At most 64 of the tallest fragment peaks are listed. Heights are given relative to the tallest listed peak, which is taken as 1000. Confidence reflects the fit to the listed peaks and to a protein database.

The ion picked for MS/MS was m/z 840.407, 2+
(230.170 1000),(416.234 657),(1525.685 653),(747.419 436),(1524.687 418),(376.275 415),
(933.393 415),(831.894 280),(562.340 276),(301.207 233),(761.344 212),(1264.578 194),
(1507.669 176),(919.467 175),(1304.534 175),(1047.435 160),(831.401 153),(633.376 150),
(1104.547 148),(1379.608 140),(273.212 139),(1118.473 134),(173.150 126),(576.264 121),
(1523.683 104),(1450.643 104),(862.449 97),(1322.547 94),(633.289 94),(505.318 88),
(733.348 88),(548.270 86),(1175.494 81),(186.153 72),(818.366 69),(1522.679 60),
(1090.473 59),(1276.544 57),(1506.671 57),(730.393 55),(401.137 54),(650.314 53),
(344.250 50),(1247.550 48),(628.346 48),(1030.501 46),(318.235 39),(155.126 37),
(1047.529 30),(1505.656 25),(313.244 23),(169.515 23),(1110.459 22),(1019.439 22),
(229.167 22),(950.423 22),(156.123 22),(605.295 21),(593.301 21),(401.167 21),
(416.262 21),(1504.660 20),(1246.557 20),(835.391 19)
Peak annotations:
376.275,y1 +K[+229.1629]
505.318,y2 +E
562.340,y3 +G
633.376,y4 +A
747.419,y5 +N
862.449,y6 +D
919.467,y7 +G
1047.529,y8 +Q
1104.547,y9 +G
1264.578,y10 +C[+57.0215]
1379.608,y11 +D
301.207,b1 +[+229.1629]-A
416.234,b2 +D
576.264,b3 +C[+57.0215]
633.289,b4 +G
761.344,b5 +Q
818.366,b6 +G
933.393,b7 +D
1047.435,b8 +N
1118.473,b9 +A
1175.494,b10 +G
1304.534,b11 +E
730.393,y5-NH3
1030.501,y8-NH3
1246.557,y10-H2O
1247.550,y10-NH3
273.212,a1
548.270,a3
605.295,a4
733.348,a5
1019.439,a8
1090.473,a9
1276.544,a11
831.401,parent-H2O++
831.894,parent-NH3++
230.170,intact tag
Sequence: [+229.1629]-ADC[+57.0215]GQGDNAGEK[+229.1629]
Estimated confidence: almost certain
Alternatives: n/a
Matched intensity: 73%; Bond coverage: 11 of 11; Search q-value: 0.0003; Precursor neutral mass: 1678.799 Da

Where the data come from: In terms of species, the sample is from Rattus norvegicus. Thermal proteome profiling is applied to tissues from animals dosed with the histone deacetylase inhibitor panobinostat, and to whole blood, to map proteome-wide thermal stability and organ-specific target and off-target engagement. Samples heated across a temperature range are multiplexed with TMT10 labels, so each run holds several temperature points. Enzymatic digestion was performed using trypsin. The fragmentation method was HCD, and the measurements were made on Q Exactive.